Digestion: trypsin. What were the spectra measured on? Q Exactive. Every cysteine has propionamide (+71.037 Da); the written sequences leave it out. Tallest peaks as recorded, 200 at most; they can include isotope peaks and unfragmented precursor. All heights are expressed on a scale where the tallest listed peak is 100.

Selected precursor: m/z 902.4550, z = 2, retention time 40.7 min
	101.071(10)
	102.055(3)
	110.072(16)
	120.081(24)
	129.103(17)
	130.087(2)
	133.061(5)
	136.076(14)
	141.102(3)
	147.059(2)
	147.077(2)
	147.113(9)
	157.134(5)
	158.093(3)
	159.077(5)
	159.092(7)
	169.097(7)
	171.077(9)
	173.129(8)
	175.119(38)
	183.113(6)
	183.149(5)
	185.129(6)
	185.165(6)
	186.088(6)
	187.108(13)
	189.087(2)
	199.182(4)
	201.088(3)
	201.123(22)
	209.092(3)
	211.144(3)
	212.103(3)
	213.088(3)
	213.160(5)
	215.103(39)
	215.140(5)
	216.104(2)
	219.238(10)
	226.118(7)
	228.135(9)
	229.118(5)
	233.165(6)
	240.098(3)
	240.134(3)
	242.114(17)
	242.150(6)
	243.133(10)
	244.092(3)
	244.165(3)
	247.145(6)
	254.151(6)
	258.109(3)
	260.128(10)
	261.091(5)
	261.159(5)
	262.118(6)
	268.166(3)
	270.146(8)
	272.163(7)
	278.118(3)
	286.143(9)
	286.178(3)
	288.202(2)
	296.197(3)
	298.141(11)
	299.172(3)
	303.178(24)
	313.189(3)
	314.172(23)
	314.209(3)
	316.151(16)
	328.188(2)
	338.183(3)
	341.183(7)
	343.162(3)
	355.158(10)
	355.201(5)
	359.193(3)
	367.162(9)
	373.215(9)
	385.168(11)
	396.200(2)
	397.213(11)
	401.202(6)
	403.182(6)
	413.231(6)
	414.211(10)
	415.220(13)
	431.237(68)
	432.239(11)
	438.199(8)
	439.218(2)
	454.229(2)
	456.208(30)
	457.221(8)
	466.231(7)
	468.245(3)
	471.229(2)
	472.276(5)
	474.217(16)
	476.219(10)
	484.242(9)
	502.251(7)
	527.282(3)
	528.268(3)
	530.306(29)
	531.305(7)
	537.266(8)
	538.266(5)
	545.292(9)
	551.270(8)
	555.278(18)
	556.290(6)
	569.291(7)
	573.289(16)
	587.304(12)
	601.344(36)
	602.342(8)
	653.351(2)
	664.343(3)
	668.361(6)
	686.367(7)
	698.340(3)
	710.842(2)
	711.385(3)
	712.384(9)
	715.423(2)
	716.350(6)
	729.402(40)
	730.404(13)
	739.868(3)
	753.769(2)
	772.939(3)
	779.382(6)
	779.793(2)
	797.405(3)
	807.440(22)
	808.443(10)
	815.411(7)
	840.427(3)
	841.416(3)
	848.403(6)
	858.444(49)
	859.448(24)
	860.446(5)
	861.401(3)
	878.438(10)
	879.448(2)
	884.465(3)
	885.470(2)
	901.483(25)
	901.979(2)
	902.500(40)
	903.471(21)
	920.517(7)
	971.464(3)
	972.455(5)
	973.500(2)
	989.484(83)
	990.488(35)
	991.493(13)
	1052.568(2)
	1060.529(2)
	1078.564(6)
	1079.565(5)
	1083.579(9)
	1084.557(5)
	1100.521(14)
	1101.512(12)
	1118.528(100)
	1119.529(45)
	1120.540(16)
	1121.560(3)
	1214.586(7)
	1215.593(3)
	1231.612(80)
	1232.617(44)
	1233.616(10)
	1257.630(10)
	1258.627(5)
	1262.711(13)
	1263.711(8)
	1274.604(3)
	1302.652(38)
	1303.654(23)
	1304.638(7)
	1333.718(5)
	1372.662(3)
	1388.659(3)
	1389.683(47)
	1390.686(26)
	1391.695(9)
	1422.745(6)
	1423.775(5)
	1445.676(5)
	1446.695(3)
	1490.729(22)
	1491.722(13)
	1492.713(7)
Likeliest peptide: VDVTSALEMEQAVQQR
Posterior probability: 0.99
Next best: none
Molecular formula: C74H126N22O28S | Bonds covered: 14 of 15
Interpreted peaks: 101.071 (Imm-Q) | 102.055 (Imm-E) | 157.134 (AL-28 internal) | 158.093 (y1-17) | 159.077 (SA internal) | 171.077 (TS-18 internal) | 173.129 (VT-28 internal) | 175.119 (y1) | 183.113 (VT-18 internal) | 185.129 (AL internal) | 187.108 (a2) | 189.087 (TS internal) | 201.123 (VT internal) | 215.103 (b2) | 215.140 (LE-28 internal) | 216.104 (b2 iso1) | 228.135 (VQ internal) | 240.098 (EQ-18 internal) | 243.133 (LE internal) | 254.151 (SAL-18 internal) | 258.109 (EQ internal) | 261.091 (EM internal) | 272.163 (SAL internal) | 286.178 (a3) | 298.141 (DVT-18 internal) | 299.172 (QAV internal) | 303.178 (y2) | 314.172 (b3) | 316.151 (DVT internal) | 359.193 (VTSA internal) | 397.213 (b4-18) | 401.202 (SALE internal) | 403.182 (DVTS internal) | 414.211 (y3-17) | 415.220 (b4) | 431.237 (y3) | 432.239 (y3 iso1) | 484.242 (b5-18) | 502.251 (b5) | 530.306 (y4) | 531.305 (y4 iso1) | 545.292 (a6) | 555.278 (b6-18) | 573.289 (b6) | 601.344 (y5) | 602.342 (y5 iso1) | 668.361 (b7-18) | 686.367 (b7) | 729.402 (y6) | 730.404 (y6 iso1) | 797.405 (b8-18) | 815.411 (b8) | 840.427 (y7-18) | 841.416 (y7-17) | 858.444 (y7) | 859.448 (y7 iso1) | 860.446 (y7 iso2) | 972.455 (y8-17) | 989.484 (y8) | 990.488 (y8 iso1) | 991.493 (y8 iso2) | 1100.521 (y9-18) | 1118.528 (y9) | 1119.529 (y9 iso1) | 1120.540 (y9 iso2) | 1214.586 (y10-17) | 1215.593 (y10-17 iso1) | 1231.612 (y10) | 1232.617 (y10 iso1) | 1233.616 (y10 iso2) | 1274.604 (b12) | 1302.652 (y11) | 1303.654 (y11 iso1) | 1372.662 (y12-17) | 1389.683 (y12) | 1390.686 (y12 iso1) | 1391.695 (y12 iso2) | 1490.729 (y13) | 1491.722 (y13 iso1) | 1492.713 (y13 iso2)